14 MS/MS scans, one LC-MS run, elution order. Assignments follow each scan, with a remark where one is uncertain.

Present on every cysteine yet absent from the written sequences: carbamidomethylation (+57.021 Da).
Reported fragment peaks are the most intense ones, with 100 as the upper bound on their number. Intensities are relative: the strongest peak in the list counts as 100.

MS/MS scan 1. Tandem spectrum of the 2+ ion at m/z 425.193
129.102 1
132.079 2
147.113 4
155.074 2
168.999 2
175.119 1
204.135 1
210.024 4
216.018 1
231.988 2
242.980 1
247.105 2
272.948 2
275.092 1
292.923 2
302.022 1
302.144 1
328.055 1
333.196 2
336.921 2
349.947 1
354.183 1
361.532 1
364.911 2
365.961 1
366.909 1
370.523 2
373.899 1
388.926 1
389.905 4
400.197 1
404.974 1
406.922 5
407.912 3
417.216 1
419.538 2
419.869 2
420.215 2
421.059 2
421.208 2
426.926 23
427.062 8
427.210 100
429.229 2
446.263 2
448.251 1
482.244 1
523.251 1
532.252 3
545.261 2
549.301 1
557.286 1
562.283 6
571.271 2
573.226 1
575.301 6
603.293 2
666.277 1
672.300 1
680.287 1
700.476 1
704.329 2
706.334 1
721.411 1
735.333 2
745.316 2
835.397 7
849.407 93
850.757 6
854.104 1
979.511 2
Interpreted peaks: 147.113 is y1 | 204.135 is y2 | 446.263 is y4 | 575.301 is y5 | 735.333 is y6 | 129.102 is y1-H2O | 429.229 is y4-NH3 | 557.286 is y5-H2O
Plausible peptides: {"NCEIEGK": "good, 90%"}
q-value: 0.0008 | Order not fixed by the main ion series: I4-E5

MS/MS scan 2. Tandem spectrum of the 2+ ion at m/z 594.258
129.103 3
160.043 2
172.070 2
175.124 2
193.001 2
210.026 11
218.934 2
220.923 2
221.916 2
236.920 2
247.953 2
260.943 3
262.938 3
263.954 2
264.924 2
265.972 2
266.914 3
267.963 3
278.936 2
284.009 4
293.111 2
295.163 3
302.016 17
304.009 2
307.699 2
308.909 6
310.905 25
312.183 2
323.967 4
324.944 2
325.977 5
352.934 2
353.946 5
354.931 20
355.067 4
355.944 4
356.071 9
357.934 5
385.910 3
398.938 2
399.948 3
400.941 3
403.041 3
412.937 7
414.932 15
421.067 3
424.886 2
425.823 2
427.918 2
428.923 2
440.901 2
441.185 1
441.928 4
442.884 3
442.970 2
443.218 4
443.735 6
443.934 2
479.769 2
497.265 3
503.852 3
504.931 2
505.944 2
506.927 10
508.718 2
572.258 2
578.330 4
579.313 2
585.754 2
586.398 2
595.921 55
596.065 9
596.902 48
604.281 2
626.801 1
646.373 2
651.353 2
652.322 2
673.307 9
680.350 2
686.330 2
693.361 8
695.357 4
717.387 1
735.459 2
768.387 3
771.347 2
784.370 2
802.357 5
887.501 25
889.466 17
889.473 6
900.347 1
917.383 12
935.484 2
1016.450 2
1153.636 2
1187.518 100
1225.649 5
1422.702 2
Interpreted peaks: 312.183 is y2 | 443.218 is y3 | 572.258 is y4 | 673.307 is y5 | 802.357 is y6 | 917.383 is y7 | 1016.450 is y8 | 508.718 is y8++ | 172.070 is b2 | 900.347 is y7-NH3 | 585.754 is precursor-NH3++ | 1187.518 is precursor
Plausible peptides: {"GNVDETEMHR": "good, 90%"}
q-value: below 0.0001 | Order not fixed by the main ion series: G1-N2, H9-R10

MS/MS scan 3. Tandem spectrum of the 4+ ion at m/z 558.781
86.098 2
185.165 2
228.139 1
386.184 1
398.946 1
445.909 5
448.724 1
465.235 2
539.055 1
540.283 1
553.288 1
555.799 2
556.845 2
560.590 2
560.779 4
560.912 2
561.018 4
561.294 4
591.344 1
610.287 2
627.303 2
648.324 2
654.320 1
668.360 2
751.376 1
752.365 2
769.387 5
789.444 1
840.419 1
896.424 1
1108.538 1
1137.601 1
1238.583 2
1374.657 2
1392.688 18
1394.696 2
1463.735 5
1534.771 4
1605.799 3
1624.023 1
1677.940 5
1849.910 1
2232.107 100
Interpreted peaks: 540.283 is y8++ | 648.324 is y10++ | 1392.688 is y11 | 1463.735 is y12 | 1534.771 is y13 | 1605.799 is y14 | 627.303 is b6 | 769.387 is b8 | 840.419 is b9 | 1374.657 is y11-H2O | 610.287 is b6-NH3 | 751.376 is b8-H2O | 752.365 is b8-NH3 | 2232.107 is precursor | 86.098 is imm. L/I
Plausible peptides: {"LNGVNEAAAPTDEEKAQYRR": "good, 90%"}
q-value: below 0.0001 | Order not fixed by the main ion series: L1-E6, T11-D12, E13-R20

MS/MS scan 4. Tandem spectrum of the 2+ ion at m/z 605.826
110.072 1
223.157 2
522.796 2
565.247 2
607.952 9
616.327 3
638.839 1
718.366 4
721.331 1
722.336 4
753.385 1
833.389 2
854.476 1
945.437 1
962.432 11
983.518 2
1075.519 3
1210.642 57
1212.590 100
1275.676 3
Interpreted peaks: 854.476 is y8 | 983.518 is y9 | 1210.642 is precursor | 110.072 is imm. H
Plausible peptides: {"VQEHIADALSK": "speculative, 30%", "VQEHIADAISK": "speculative, 30%"}

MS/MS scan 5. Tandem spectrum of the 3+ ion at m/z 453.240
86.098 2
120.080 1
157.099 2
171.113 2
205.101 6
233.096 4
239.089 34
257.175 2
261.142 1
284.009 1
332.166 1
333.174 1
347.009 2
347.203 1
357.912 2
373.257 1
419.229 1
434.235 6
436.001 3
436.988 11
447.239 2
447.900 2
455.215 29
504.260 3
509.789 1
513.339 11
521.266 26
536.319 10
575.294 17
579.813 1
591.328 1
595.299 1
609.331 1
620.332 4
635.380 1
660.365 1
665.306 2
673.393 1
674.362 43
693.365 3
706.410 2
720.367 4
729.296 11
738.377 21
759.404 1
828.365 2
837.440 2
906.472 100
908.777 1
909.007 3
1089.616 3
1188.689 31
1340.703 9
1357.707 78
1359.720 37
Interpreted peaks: 347.203 is y3 | 434.235 is y4 | 521.266 is y5 | 261.142 is y5++ | 620.332 is y6 | 609.331 is b6 | 738.377 is b7 | 837.440 is b8 | 419.229 is b8++ | 591.328 is b6-H2O | 720.367 is b7-H2O | 906.472 is b9-H2O | 447.239 is precursor-H2O+++ | 1357.707 is precursor | 86.098 is imm. L/I
Plausible peptides: {"IHASISEVSSATR": "good, 90%"}
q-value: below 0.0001 | Order not fixed by the main ion series: I1-S6, A11-R13

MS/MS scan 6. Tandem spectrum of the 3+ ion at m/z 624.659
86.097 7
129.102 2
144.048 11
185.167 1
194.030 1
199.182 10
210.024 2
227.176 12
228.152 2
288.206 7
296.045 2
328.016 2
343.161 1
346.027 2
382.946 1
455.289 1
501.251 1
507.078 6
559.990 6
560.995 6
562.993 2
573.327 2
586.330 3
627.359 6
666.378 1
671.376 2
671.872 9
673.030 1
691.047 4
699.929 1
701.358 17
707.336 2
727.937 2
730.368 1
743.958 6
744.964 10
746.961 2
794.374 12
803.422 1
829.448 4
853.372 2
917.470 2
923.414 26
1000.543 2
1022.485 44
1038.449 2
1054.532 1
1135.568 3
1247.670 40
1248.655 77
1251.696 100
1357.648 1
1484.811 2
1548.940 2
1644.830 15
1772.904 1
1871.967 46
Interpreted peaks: 288.206 is y2 | 573.327 is y5 | 803.422 is y7 | 917.470 is y8 | 1054.532 is y9 | 1644.830 is y14 | 1772.904 is y15 | 1871.967 is precursor | 86.097 is imm. L/I
Plausible peptides: {"VQAYLKDHNTEGLDIR": "good, 90%"}
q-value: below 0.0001 | Order not fixed by the main ion series: A3-D7, T10-E11, G12-D14, I15-R16
Apparently also in the isolation window: ILVESCTDIAK (2+), giving 227.176 is b2 | 455.289 is b4 | 707.336 is y6 | 794.374 is y7 | 923.414 is y8 | 1022.485 is y9 | 1135.568 is y10

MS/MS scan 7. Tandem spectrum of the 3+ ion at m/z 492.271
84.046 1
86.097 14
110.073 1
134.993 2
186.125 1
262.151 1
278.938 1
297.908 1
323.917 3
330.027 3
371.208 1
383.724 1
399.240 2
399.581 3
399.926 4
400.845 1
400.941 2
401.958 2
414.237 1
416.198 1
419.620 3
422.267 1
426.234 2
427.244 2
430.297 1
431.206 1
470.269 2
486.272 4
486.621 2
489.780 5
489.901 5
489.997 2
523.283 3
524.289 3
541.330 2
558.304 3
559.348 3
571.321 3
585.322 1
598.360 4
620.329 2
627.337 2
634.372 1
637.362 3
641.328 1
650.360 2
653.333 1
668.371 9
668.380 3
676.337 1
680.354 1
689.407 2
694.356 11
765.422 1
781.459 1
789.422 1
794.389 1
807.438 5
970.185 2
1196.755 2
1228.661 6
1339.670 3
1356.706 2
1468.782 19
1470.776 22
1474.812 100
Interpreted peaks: 371.208 is y3 | 470.269 is y4 | 571.321 is y5 | 668.371 is y6 | 781.459 is y7 | 694.356 is b7 | 807.438 is b8 | 650.360 is y6-H2O | 676.337 is b7-H2O | 789.422 is b8-H2O | 486.272 is precursor-H2O+++ | 1474.812 is precursor | 86.097 is imm. L/I | 110.073 is imm. H
Plausible peptides: {"GGLLHTDLPTVHSK": "good, 90%"}
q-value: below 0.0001 | Order not fixed by the main ion series: G1-D7, H12-K14

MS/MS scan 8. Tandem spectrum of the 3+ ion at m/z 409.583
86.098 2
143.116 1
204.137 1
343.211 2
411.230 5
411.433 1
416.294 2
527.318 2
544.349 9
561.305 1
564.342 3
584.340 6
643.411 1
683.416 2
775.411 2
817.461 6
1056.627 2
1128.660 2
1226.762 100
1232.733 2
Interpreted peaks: 204.137 is y2 | 416.294 is y4 | 544.349 is y5 | 643.411 is y6 | 564.342 is y11++ | 584.340 is b6 | 683.416 is b7 | 527.318 is y5-NH3 | 1226.762 is precursor | 86.098 is imm. L/I
Plausible peptides: {"VGKADLVQVIGK": "good, 90%"}
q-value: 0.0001 | Order not fixed by the main ion series: G2-L6, V9-I10, G11-K12

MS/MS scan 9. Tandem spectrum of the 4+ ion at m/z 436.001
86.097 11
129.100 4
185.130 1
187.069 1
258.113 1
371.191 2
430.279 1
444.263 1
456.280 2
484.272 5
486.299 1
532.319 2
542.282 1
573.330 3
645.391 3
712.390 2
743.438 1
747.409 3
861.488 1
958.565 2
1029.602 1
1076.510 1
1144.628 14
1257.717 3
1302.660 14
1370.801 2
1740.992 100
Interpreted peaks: 444.263 is y9++ | 958.565 is y10 | 1029.602 is y11 | 1144.628 is y12 | 1257.717 is y13 | 1370.801 is y14 | 185.130 is b2 | 371.191 is b4 | 484.272 is b5 | 712.390 is b7 | 129.100 is y1-H2O | 456.280 is a5 | 86.097 is imm. L/I
Plausible peptides: {"LAGELLDAAEGKGAAVKK": "good, 90%"}
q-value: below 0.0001 | Order not fixed by the main ion series: L1-A2, G3-E4, E10-K18

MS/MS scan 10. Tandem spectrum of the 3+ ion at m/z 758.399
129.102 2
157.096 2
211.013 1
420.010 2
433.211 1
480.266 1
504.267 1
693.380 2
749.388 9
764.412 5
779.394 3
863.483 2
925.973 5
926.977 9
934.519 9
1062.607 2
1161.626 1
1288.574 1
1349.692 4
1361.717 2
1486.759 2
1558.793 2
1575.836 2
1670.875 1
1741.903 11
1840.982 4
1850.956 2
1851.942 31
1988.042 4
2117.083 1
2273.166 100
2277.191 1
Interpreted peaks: 480.266 is y4 | 693.380 is y6 | 764.412 is y7 | 863.483 is y8 | 934.519 is y9 | 1062.607 is y10 | 1349.692 is y13 | 1486.759 is y14 | 779.394 is y15++ | 1670.875 is y16 | 1741.903 is y17 | 1840.982 is y18 | 1988.042 is y19 | 2117.083 is y20 | 157.096 is b2 | 433.211 is b4 | 129.102 is a2 | 2273.166 is precursor
Plausible peptides: {"GVEFVALAHGDDKAVANVHAPR": "firm, 99%"}
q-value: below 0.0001 | Order not fixed by the main ion series: G1-V2, G10-D12, N17-V18, H19-R22

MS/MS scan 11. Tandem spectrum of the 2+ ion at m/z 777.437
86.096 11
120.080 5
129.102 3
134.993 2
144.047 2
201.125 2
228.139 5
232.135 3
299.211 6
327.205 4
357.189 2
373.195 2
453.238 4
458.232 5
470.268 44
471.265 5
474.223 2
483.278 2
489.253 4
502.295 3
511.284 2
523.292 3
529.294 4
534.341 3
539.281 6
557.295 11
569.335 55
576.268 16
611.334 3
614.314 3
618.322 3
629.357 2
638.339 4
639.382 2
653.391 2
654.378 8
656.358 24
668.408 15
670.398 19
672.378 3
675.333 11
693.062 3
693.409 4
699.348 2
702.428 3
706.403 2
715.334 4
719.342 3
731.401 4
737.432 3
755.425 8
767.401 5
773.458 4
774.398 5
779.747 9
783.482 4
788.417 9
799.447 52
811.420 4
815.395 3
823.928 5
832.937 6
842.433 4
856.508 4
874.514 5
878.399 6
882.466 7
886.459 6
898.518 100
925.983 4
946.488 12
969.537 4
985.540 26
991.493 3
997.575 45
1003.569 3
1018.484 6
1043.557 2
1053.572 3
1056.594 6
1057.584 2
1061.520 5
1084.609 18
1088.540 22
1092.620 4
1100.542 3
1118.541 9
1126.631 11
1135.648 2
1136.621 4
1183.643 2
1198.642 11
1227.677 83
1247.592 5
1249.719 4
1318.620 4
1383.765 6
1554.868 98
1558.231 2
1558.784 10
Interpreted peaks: 470.268 is y4 | 569.335 is y5 | 668.408 is y6 | 799.447 is y7 | 898.518 is y8 | 997.575 is y9 | 1126.631 is y10 | 1227.677 is y11 | 1383.765 is y13 | 327.205 is b4 | 557.295 is b6 | 656.358 is b7 | 755.425 is b8 | 886.459 is b9 | 985.540 is b10 | 1084.609 is b11 | 453.238 is y4-NH3 | 539.281 is b6-H2O | 638.339 is b7-H2O | 737.432 is b8-H2O | 529.294 is a6
Plausible peptides: {"VAGVTEVVMVVPTPR": "firm, 99%"}
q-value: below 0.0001 | Order not fixed by the main ion series: V1-A2, G3-V4, P12-R15
Apparently also in the isolation window: M[Oxidation]NKSELIDAIAASADIPKAAAGR (3+), giving 670.398 is y7 | 719.342 is b6 | 783.482 is y8 | 1018.484 is b9

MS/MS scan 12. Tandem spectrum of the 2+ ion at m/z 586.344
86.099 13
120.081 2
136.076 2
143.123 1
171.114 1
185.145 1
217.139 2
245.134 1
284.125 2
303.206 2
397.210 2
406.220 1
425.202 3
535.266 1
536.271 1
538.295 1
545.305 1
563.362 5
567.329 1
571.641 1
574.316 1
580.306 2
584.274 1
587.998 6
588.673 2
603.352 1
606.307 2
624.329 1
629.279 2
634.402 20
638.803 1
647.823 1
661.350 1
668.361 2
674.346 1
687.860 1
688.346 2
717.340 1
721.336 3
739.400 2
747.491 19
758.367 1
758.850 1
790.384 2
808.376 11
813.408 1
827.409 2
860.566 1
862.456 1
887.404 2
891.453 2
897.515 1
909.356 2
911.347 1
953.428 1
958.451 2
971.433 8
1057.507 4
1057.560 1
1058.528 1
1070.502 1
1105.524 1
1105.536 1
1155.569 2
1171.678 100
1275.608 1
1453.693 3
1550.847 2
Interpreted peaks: 563.362 is y4 | 634.402 is y5 | 747.491 is y6 | 860.566 is y7 | 425.202 is b4 | 538.295 is b5 | 284.125 is a3 | 397.210 is a4 | 1171.678 is precursor | 86.099 is imm. L/I | 120.081 is imm. F
Plausible peptides: {"[Gln->pyro-Glu]-QAEILAFIKR": "good, 90%"}
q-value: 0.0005 | Order not fixed by the main ion series: Q1-E3, F7-R10
Apparently also in the isolation window: AVVAHYADMVFAVYSDAESTAK (4+), giving 171.114 is b2 | 606.307 is y6 | 721.336 is y7 | 971.433 is y9 | 1057.507 is b10 | 1070.502 is y10 | 1275.608 is b12

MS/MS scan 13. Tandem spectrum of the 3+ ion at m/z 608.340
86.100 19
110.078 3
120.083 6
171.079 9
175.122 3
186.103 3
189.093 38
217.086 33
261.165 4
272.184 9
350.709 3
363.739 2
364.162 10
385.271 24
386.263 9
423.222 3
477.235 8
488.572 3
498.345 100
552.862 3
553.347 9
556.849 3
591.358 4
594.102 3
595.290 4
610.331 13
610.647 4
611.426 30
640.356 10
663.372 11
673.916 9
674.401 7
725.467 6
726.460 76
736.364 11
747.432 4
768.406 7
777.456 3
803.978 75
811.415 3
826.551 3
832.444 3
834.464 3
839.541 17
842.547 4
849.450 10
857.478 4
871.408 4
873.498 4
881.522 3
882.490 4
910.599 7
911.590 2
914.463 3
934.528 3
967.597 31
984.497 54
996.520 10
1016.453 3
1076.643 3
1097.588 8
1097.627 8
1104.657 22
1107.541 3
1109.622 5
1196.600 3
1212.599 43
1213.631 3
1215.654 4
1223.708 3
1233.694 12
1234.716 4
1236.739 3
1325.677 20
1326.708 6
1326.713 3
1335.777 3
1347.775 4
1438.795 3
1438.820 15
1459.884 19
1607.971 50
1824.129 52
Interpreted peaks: 175.122 is y1 | 498.345 is y4 | 611.426 is y5 | 726.460 is y6 | 363.739 is y6++ | 839.541 is y7 | 967.597 is y9 | 1104.657 is y10 | 1233.694 is y11 | 1459.884 is y13 | 803.978 is y14++ | 217.086 is b2 | 477.235 is b4 | 984.497 is b9 | 1097.588 is b10 | 1212.599 is b11 | 1325.677 is b12 | 1438.795 is b13 | 86.100 is imm. L/I | 120.083 is imm. F
Plausible peptides: {"SEFLLEHGAIDLIIPR": "firm, 99%"}
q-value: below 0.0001 | Order not fixed by the main ion series: S1-E2, G8-A9, I14-P15

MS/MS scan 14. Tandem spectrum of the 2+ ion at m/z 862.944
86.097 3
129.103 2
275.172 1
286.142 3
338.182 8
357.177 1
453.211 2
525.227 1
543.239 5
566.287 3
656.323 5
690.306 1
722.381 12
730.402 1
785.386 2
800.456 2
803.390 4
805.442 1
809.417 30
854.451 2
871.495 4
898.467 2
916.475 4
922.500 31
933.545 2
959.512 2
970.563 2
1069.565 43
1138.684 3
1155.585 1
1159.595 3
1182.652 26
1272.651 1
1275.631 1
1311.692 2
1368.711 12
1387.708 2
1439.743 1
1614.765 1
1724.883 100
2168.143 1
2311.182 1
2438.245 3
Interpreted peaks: 338.182 is y2 | 453.211 is y3 | 566.287 is y4 | 722.381 is y6 | 809.417 is y7 | 922.500 is y8 | 1069.565 is y9 | 1182.652 is y10 | 1311.692 is y11 | 1368.711 is y12 | 1439.743 is y13 | 286.142 is b3 | 357.177 is b4 | 543.239 is b6 | 656.323 is b7 | 803.390 is b8 | 916.475 is b9 | 1159.595 is b12 | 1387.708 is b14 | 525.227 is b6-H2O | 785.386 is b8-H2O | 898.467 is b9-H2O | 1724.883 is precursor | 86.097 is imm. L/I
Plausible peptides: {"LGDAGELFLSGVLDYR": "good, 85%", "LGDAGELFISGVLDYR": "speculative, 5%", "IGDAGELFLSGVLDYR": "speculative, 5%"}
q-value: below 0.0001 | Order not fixed by the main ion series: L1-D3, G11-V12, Y15-R16

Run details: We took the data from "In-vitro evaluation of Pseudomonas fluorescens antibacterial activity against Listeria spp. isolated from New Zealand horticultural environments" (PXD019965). Sample from Pseudomonas fluorescens. Recorded for this sample: material: cells; medium: BHI broth; time: 24 h growth; extract: whole-cell lysate, tryptic digest. Digestion was done with trypsin. Measurements were performed with TripleTOF 6600 as the instrument.